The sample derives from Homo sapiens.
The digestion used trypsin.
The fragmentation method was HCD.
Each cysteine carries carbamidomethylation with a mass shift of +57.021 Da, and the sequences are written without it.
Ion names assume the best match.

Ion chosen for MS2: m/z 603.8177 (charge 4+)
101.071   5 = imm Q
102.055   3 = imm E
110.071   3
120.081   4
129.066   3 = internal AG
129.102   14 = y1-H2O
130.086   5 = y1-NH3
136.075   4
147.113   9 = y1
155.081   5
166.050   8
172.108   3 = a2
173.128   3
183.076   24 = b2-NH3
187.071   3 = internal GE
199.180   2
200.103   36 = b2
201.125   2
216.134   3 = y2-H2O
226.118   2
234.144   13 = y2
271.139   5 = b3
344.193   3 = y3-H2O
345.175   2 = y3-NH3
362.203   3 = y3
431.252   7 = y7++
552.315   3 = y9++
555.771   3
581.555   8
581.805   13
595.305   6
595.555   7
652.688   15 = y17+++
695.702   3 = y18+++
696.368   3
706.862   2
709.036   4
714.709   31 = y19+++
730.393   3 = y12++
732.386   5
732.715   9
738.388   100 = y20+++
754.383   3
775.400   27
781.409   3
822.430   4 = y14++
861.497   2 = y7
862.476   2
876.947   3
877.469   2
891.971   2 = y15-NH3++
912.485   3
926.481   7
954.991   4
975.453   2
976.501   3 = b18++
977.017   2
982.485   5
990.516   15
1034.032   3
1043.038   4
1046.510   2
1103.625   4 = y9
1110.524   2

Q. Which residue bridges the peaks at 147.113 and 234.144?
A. The gap is 87.031, which matches serine (S), residue mass 87.032.

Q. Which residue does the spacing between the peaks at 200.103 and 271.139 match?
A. The distance between the peaks is 71.036, which fits the residue mass of alanine (A), 71.037.

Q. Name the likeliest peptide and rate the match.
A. AQAGEGVRPSPMQLELRMVQSK
Confidence: almost certain

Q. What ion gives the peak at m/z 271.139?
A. The identity of the m/z 271.139 peak is b3: the first 3 residues (AQA), charge 1+.

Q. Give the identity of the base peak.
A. The ion y20+++ gives the peak at m/z 738.388; it corresponds to the last 20 residues (AGEGVRPSPMQLELRMVQSK), charge 3+.

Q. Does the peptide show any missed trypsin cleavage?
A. It contains 1, located after R17.

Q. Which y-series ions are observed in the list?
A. y1, y2, y3, y7, y9, y12, y14, y17, y18, y19 and y20.